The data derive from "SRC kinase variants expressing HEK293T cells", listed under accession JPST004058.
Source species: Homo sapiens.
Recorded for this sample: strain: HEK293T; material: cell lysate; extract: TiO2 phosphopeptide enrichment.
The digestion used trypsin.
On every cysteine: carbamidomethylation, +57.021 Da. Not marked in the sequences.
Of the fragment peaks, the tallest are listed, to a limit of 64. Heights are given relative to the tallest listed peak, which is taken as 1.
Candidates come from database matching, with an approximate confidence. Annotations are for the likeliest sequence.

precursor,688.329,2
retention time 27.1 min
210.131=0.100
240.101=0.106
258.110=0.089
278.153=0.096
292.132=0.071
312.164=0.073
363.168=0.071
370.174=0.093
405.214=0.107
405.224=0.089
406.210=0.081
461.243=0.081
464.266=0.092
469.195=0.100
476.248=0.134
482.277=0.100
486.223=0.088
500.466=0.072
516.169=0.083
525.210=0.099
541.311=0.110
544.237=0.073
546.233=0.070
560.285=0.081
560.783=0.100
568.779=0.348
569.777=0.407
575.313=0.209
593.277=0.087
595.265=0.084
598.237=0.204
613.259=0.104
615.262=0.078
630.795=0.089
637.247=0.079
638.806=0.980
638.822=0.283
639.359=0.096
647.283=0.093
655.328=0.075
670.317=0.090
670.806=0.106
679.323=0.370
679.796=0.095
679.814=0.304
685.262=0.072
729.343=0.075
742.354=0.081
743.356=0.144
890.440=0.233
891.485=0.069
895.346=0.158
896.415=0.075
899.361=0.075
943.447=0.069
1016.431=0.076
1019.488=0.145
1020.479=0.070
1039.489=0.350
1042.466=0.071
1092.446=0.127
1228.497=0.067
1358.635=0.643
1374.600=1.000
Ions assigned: 405.21 is y4, 476.25 is y5, 575.31 is y6, 890.44 is y8, 1019.49 is y9, 258.11 is b2, 486.22 is b4, 615.26 is b5, 240.10 is b2-H2O, 469.20 is b4-NH3, 598.24 is b5-NH3, 679.32 is precursor-H2O^2+, 679.81 is precursor-NH3^2+
First choice: QEVEEWVASGNK (prob. 0.99)
Chemical formula: C59H90N16O22; Monoisotopic mass: 1374.6416 Da; Explained intensity: 22%; Cleavages seen: 7 of 11; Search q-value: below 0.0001; Protein: Bifunctional methylenetetrahydrofolate dehydrogenase/cyclohydrolase, mitochondrial (MTHFD2, P13995); Residues: 55-66; Protein's organism: Homo sapiens; Measured neutral mass: 1374.643 Da